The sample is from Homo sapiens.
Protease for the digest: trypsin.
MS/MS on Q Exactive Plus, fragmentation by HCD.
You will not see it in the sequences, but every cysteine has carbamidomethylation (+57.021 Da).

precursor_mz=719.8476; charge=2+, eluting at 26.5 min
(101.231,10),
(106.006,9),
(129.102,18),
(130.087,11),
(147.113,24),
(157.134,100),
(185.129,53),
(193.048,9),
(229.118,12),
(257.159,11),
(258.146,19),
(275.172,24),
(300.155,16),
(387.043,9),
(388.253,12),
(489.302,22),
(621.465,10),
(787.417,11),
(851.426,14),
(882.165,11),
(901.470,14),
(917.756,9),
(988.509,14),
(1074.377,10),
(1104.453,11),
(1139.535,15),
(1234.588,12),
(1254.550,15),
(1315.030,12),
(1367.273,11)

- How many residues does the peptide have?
  13 residues.

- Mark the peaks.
  y1-H2O 129.102; y1-NH3 130.087; y1 147.113; a2 157.134; b2 185.129; internal-LD 229.118; y2-H2O 257.159; y2-NH3 258.146; y2 275.172; b3 300.155; y3 388.253; y4 489.302; y7 851.426; y8-CH4SO 901.470; y9-CH4SO 988.509; y10 1139.535; y11 1254.550

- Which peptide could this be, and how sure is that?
  * ALDSSNSM[+15.9949]QTIQK: confident, 99%

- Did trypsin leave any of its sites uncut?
  No missed cleavages.

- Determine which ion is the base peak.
  m/z 157.134: a2, the first 2 residues (AL), charge 1+, minus CO.

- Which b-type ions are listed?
  b2 and b3.